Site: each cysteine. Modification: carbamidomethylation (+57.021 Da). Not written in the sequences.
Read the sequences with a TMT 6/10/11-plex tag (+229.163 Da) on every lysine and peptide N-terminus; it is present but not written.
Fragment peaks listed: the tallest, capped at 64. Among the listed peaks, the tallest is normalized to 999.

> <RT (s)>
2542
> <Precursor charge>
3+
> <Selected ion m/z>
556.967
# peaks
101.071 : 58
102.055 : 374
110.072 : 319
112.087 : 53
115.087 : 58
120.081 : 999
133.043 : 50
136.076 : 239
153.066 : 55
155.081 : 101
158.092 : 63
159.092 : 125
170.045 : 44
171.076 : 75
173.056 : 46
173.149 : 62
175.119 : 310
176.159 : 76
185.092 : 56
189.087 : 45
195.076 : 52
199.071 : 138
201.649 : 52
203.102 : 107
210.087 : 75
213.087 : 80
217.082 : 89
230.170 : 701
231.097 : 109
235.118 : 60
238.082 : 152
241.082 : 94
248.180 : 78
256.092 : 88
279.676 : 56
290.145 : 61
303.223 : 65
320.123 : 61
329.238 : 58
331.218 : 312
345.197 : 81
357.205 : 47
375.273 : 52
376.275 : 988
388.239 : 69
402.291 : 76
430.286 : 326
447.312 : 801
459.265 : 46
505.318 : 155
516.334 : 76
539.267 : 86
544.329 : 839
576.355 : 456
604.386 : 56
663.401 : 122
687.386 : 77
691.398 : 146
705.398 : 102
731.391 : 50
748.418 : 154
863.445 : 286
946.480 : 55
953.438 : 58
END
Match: TVNFGDTEEAK, 99%
Theoretical neutral mass: 1667.8772 Da
Share of listed intensity explained: 71%
Source protein: Alpha-1-antitrypsin (SERPINA1, P01009)
Protein's organism: Homo sapiens
Neutral mass: 1667.879 Da
Order not fixed by the main ion series: none
Fragment annotation: 376.275 = y1, 447.312 = y2, 576.355 = y3, 705.398 = y4, 331.218 = b1, 430.286 = b2, 544.329 = b3, 691.398 = b4, 748.418 = b5, 863.445 = b6, 279.676 = y3-H2O++, 687.386 = y4-H2O, 731.391 = b5-NH3, 946.480 = b7-H2O, 303.223 = a1, 402.291 = a2, 516.334 = a3, 663.401 = a4, 173.056 = GD internal, 189.087 = DT-CO internal, 199.071 = DT-H2O internal, 203.102 = TE-CO internal, 213.087 = TE-H2O internal, 217.082 = DT internal, 231.097 = TE internal, 320.123 = FGD internal, 102.055 = imm(E), 120.081 = imm(F), 230.170 = cleaved tag

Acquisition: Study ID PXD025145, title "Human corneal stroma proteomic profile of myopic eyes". The biological source of the sample is Homo sapiens. Sample conditions: run type: fraction series; material: corneal stroma tissue (surgical lenticule); clinical group: myopia; tmt channels: low myopia (3 pools) and high myopia (3 pools); fraction: fraction 2. Enzyme: trypsin. MS instrument: Q Exactive | fragmentation: HCD.